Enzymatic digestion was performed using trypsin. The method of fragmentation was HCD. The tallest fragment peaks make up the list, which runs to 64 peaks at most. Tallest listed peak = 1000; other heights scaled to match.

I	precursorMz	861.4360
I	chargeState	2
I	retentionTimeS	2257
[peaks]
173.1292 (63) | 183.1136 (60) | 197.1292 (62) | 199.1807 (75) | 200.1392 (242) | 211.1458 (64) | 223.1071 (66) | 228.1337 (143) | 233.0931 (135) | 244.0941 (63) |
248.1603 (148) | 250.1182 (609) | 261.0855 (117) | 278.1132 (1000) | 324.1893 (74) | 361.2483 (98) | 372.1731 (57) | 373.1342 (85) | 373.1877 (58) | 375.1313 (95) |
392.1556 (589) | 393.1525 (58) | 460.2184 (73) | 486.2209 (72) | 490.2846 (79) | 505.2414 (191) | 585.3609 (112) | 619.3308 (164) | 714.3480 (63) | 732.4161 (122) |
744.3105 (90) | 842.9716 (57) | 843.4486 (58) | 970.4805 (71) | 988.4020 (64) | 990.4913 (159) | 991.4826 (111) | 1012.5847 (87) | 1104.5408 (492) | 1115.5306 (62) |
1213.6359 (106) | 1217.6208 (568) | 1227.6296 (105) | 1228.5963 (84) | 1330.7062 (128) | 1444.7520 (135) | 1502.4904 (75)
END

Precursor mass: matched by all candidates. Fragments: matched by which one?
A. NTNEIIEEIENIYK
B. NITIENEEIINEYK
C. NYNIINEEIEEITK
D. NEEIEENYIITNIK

Selected: C, NYNIINEEIEEITK.

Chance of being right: 99%
Peak labels: 200.1392 is internal NI-CO; 228.1337 is internal NI; 244.0941 is internal NE; 248.1603 is y2; 250.1182 is a2; 261.0855 is b2-NH3; 278.1132 is b2; 361.2483 is y3; 372.1731 is internal EEI; 373.1342 is internal NEE; 375.1313 is b3-NH3; 392.1556 is b3; 486.2209 is internal INEE; 490.2846 is y4; 505.2414 is b4; 619.3308 is y5; 714.3480 is b6-H2O; 732.4161 is y6; 843.4486 is y7-H2O; 990.4913 is y8; 1104.5408 is y9; 1217.6208 is y10; 1330.7062 is y11; 1444.7520 is y12